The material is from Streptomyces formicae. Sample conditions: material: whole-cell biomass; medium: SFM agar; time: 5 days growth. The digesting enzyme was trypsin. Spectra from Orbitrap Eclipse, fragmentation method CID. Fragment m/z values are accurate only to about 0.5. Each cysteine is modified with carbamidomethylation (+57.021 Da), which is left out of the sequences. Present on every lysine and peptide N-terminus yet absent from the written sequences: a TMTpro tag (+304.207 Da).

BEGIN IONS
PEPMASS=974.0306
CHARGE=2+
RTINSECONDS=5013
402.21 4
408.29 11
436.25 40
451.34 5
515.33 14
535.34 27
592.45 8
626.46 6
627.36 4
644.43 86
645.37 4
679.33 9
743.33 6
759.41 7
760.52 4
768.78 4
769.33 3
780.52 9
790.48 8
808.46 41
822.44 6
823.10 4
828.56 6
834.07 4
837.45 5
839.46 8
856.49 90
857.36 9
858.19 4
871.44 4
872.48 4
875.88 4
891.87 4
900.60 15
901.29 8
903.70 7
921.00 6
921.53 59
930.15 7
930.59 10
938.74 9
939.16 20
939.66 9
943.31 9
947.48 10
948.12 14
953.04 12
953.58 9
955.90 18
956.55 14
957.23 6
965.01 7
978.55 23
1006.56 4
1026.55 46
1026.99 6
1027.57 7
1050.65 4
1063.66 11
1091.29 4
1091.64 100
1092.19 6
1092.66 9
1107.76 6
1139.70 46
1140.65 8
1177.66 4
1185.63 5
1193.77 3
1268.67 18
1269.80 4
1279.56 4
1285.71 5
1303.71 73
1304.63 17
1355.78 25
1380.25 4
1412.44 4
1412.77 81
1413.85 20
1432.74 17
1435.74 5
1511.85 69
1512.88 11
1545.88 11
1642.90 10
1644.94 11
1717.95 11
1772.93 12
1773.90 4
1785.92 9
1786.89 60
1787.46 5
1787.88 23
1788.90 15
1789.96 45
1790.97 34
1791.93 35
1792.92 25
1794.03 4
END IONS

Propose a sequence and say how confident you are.
MVGSELGLPDEIVQR (confidence 0.99)

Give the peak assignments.
y3	402.21
a1	408.29
b1	436.25
y4	515.33
b2	535.34
b3	592.45
y5	644.43
y5 isotope	645.37
b4	679.33
y6	759.41
y6 isotope	760.52
a5	780.52
b5-18	790.48
b5	808.46
y7-17	839.46
y7	856.49
y7 isotope	857.36
b6	921.53
prec-18^2+	965.01
b7	978.55
y9	1026.55
a8	1063.66
b8	1091.64
y10	1139.70
y10 isotope	1140.65
y11	1268.67
y11 isotope	1269.80
b10-18	1285.71
b10	1303.71
b10 isotope	1304.63
y12	1355.78
y13	1412.77
y13 isotope	1413.85
b11	1432.74
y14	1511.85
y14 isotope	1512.88
b12	1545.88
b13	1644.94
b14	1772.93
b14 isotope	1773.90

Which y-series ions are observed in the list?
y3, y4, y5, y6, y7, y9, y10, y11, y12, y13 and y14.

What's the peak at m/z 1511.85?
m/z 1511.85 = y14; the last 14 residues (VGSELGLPDEIVQR), charge 1+.

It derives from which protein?
GMP synthase [glutamine-hydrolyzing] (guaA, A0A291QE45), residues 386 to 400.

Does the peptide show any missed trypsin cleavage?
No, none.